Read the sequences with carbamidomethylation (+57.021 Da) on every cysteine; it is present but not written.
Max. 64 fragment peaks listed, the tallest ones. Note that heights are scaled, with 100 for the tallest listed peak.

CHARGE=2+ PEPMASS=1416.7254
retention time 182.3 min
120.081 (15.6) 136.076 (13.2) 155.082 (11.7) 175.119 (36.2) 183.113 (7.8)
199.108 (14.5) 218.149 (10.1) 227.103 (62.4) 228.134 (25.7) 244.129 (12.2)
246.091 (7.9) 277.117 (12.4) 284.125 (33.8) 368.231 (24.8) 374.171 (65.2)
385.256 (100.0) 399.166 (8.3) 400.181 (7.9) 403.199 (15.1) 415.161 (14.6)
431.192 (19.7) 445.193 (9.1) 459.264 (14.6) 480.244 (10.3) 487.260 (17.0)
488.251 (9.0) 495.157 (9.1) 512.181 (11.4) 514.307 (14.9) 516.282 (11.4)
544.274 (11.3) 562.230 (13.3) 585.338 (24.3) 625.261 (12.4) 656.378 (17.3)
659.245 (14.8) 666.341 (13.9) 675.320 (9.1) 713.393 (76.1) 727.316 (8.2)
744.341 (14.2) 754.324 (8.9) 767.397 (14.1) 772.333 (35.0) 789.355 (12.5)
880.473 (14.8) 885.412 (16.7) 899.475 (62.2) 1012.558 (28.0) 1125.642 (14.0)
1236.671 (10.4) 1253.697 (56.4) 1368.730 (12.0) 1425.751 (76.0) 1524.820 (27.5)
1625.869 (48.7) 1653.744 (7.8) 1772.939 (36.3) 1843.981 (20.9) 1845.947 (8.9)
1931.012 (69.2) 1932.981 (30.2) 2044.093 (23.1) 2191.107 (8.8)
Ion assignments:
120.081,F immonium
155.082,int GP
175.119,y1
199.108,int PE-CO
227.103,int PE
228.134,b2
246.091,int NM
277.117,int EF
284.125,int GPE
368.231,y3-NH3
374.171,int PEF
385.256,y3
399.166,b4-NH3
400.181,int VGDQ
431.192,int GPEF
487.260,int PEFI
514.307,y4
585.338,y5
625.261,b6-NH3
656.378,y6
713.393,y7
772.333,b7-NH3
789.355,b7
885.412,b8-NH3
899.475,y8
1012.558,y9
1125.642,y10
1236.671,y11-NH3
1253.697,y11
1368.730,y12
1425.751,y13
1524.820,y14
1625.869,y15
1772.939,y16
1843.981,y17
1931.012,y18
2044.093,y19
Proposed peptide: LNMGPEFISAFTVGDQLLWGAAEPLR
Confidence: 0.99
Elemental formula: C130H198N32O37S | Theoretical neutral mass: 2831.4316 Da | Precursor mass error: +1.6 ppm | Matched intensity: 78% | Bonds covered: 19 of 25 | Organism: Proteus mirabilis | Stretches of unproven order: L1-N2, M3-F7, P24-L25

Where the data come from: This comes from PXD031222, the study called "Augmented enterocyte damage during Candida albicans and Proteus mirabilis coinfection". The study covers Candida albicans and Proteus mirabilis HI4320. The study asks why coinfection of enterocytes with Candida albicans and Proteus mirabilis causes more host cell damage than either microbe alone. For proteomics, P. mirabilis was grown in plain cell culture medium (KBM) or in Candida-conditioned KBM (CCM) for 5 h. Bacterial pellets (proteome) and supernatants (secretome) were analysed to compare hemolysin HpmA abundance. Conditions of this sample: strain: HI4320; medium: KBM cell culture medium; treatment: none (unconditioned medium); time: 5 h. The proteins underwent trypsin digestion. These spectra were measured on Q Exactive HF.